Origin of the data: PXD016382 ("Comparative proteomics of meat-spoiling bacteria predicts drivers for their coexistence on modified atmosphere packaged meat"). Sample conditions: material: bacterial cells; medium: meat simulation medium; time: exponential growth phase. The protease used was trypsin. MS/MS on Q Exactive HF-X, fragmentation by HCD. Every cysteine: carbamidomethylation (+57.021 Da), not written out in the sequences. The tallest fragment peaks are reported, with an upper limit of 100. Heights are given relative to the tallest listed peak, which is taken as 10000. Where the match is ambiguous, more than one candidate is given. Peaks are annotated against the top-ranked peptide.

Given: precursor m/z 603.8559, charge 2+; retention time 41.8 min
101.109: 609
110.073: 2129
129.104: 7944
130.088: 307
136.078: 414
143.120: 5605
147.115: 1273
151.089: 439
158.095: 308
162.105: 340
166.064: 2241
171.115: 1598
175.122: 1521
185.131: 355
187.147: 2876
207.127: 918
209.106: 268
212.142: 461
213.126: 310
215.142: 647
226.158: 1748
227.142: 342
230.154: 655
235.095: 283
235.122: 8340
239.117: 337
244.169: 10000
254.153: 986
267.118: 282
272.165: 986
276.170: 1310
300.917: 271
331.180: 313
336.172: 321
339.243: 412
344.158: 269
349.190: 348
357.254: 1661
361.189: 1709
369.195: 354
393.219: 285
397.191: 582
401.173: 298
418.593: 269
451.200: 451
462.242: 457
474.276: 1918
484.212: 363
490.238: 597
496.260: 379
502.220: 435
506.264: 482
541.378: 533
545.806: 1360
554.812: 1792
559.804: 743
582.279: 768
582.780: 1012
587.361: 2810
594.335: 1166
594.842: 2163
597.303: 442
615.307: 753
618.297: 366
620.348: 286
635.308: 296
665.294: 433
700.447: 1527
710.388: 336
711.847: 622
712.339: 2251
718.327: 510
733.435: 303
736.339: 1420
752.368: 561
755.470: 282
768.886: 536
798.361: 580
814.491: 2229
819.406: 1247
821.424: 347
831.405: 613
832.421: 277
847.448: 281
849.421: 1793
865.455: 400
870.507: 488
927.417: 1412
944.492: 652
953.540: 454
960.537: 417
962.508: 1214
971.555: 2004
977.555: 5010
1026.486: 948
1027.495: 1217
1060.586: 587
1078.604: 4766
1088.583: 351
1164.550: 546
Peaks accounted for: 175.122 = y(1); 361.189 = y(3); 474.276 = y(4); 587.361 = y(5); 700.447 = y(6); 814.491 = y(7); 977.555 = y(8); 1078.604 = y(9); 230.154 = b(2); 393.219 = b(3); 620.348 = b(5); 733.435 = b(6); 158.095 = y(1)-17; 344.158 = y(3)-17; 960.537 = y(8)-17; 1060.586 = y(9)-18; 212.142 = b(2)-18; 213.126 = b(2)-17; 490.238 = b(4)-17; 101.109 = a(1); 136.078 = imm. Y
Top hit: KTYNLLIGER
Estimated confidence: secure
Modifications: none
Chemical formula: C54H91N15O16
Calculated monoisotopic mass: 1205.6768 Da
Precursor mass error: +16.9 ppm
Matched intensity: 23%
Cleavages seen: 8 of 9
Protein match: Cell shape-determining protein MreB (mreB, A0A1D2KDI7)
Residues: 195-204
Species: Brochothrix thermosphacta
Precursor neutral mass: 1205.697 Da
Probably co-isolated: GITISTAHVEYETETR [z=3] - 171.115 = b(2); 272.165 = b(3); 276.170 = y(2); 506.264 = y(4); 635.308 = y(5); 927.417 = y(7); 1026.486 = y(8)